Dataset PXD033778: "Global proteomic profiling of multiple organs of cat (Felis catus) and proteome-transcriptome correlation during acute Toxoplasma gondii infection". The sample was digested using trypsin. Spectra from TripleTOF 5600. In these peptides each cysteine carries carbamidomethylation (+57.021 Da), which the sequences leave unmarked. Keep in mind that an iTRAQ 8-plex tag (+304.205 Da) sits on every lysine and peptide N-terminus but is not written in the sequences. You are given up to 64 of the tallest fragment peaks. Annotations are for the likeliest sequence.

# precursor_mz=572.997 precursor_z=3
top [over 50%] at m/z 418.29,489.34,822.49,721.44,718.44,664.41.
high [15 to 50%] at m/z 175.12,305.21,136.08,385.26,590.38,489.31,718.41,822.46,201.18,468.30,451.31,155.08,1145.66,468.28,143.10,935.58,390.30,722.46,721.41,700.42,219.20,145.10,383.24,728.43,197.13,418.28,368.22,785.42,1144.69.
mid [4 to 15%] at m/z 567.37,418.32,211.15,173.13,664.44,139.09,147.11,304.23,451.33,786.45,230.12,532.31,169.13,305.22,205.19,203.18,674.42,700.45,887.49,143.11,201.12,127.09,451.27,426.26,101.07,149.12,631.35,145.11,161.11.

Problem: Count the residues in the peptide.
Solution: The peptide has 13 residues.

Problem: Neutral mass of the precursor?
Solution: Subtract 1.00728 from the m/z and multiply the result by 3: 1715.969 Da.

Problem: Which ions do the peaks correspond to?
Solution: 175.12 y(1), 385.26 y(3), 631.35 y(5), 728.43 y(6), 785.42 y(7), 418.29 b(1), 489.34 b(2), 590.38 b(3), 718.44 b(4), 368.22 y(3)-NH3, 664.41 y(6)-CH4SO, 721.44 y(7)-CH4SO, 700.42 b(4)-H2O, 390.30 a(1), 305.21 tag ion

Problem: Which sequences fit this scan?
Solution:
1. LATQLTGPVM[Oxidation]PIR, good

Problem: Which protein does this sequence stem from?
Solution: 60S ribosomal protein L13 (A0ABI7VQX8), residues 99 to 111.

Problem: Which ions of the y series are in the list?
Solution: y1, y3, y5, y6 and y7.